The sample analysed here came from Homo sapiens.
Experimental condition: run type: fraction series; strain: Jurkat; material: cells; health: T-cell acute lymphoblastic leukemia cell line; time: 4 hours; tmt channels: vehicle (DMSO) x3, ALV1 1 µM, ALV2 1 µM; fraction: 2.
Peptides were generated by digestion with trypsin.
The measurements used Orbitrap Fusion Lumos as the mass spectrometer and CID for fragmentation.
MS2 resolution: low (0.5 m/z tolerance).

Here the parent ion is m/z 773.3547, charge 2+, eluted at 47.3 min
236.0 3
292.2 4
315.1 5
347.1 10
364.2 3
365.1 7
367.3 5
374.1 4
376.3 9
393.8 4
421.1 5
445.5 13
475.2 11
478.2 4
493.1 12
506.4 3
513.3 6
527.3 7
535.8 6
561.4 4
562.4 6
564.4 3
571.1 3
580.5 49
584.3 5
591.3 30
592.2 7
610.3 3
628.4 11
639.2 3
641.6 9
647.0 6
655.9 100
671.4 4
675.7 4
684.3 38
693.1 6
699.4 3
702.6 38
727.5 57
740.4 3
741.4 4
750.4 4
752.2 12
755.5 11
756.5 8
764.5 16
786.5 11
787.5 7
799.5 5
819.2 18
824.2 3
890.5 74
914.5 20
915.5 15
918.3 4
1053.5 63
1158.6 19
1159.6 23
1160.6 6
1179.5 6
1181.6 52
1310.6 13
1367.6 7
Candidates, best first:
  (tmt)-HGGFVYYQEGC(cam) | 99%
Calculated monoisotopic mass: 1544.6921 Da
Precursor error: +1.8 ppm
Explained intensity: 60%
Backbone bonds with an ion: 8 of 10
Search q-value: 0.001
Peak identities: 236.0 -> y2, 365.1 -> y3, 493.1 -> y4, 819.2 -> y6, 918.3 -> y7, 1179.5 -> y10, 367.3 -> b1, 628.4 -> b4, 727.5 -> b5, 890.5 -> b6, 1053.5 -> b7, 1181.6 -> b8, 591.3 -> b8++, 1310.6 -> b9, 655.9 -> b9++, 1367.6 -> b10, 684.3 -> b10++, 347.1 -> y3-H2O, 475.2 -> y4-H2O, 639.2 -> y5-NH3, 610.3 -> b4-H2O, 699.4 -> a5, 764.5 -> precursor-H2O++